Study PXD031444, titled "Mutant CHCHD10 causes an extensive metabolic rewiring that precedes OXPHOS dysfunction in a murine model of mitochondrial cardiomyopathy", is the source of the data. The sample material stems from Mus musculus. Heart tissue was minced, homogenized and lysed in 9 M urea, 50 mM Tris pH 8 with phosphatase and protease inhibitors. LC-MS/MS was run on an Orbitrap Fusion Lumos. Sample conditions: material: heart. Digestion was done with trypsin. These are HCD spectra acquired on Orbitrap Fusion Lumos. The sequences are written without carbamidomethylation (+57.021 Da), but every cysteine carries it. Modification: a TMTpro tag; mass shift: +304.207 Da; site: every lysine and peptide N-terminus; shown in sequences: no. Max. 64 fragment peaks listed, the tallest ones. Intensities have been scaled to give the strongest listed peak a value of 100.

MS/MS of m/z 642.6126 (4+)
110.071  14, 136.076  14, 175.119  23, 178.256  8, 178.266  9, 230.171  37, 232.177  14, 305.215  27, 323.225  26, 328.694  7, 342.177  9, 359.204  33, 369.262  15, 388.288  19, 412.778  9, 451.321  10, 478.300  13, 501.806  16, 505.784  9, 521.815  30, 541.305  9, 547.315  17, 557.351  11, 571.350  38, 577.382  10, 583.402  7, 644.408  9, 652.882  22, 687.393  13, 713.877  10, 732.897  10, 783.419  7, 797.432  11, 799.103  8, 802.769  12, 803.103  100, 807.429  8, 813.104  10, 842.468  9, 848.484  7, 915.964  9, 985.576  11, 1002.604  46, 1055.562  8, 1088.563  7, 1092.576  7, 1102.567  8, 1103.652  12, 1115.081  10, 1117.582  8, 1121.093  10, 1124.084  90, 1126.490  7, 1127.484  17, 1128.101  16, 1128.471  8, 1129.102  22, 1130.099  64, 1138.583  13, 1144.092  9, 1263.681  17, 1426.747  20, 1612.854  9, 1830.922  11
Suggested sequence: KSMSVYCTPNKPSR (0.99)
PTMs: only the fixed ones; Chemical formula: C93[13C]21H190N24[15N]6O31S2; Calculated monoisotopic mass: 2566.4181 Da; Intensity explained: 38%; Backbone bonds with an ion: 10 of 13; Source protein: Sarcoplasmic/endoplasmic reticulum calcium ATPase 2 (Atp2a2, O55143); Position in protein: 492-505; Order taken from the database: P9-K11, P12-S13
Assigned peaks:
ion	m/z
imm Y	136.076
y1	175.119
intact tag	305.215
y3-NH3	342.177
y3	359.204
b1^2	369.262
b2^2	412.778
b3^2	478.300
y6^2	501.806
b4^2	521.815
b5^2	571.350
internal PNK	644.408
b6^2	652.882
y9^2	713.877
b7^2	732.897
b8^2	783.419
y13^2	915.964
y6-NH3	985.576
y6	1002.604
y7	1103.652
y8	1263.681
y9	1426.747
y11	1612.854
y13	1830.922